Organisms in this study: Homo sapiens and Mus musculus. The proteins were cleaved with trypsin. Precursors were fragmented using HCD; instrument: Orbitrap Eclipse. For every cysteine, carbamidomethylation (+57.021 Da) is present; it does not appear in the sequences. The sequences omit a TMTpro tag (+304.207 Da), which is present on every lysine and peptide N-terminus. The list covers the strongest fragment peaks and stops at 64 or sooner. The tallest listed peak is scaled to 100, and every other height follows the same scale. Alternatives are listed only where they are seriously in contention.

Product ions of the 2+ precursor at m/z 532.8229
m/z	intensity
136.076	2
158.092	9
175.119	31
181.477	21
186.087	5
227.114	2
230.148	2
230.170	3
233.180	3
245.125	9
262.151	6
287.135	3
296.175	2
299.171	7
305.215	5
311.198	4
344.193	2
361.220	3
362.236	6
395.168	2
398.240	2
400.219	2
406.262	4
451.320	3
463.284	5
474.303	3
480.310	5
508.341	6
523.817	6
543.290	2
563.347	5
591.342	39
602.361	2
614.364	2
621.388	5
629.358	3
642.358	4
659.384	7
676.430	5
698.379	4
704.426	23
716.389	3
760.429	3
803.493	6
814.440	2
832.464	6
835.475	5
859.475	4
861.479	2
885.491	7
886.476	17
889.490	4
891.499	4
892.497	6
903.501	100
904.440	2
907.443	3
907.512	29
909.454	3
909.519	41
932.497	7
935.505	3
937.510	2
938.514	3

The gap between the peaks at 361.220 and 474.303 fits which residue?
For a gap of 113.083, the match is leucine or isoleucine (L/I), with residue mass 113.084.

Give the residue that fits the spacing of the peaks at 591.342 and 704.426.
The gap equals 113.084 and corresponds to leucine or isoleucine (L/I), which has a residue mass of 113.084.

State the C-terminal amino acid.
Arginine (R).

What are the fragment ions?
* 158.09 = y1-NH3
* 175.12 = y1
* 245.13 = y2-NH3
* 262.15 = y2
* 299.17 = int GQL
* 305.22 = intact tag
* 344.19 = y3-NH3
* 361.22 = y3
* 398.24 = int GQLV
* 406.26 = b1
* 463.28 = b2
* 474.30 = y4
* 523.82 = prec-H2O 2+
* 563.35 = a3
* 591.34 = b3
* 602.36 = y5
* 642.36 = y6-NH3
* 659.38 = y6
* 676.43 = a4
* 704.43 = b4
* 803.49 = b5

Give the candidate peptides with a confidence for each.
- TGQLVSR - confident

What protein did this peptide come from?
Mitochondrial potassium channel ATP-binding subunit (ABCB8, Q9NUT2, Homo sapiens), residues 248 to 254; the same sequence is also encoded elsewhere (other genes: 1).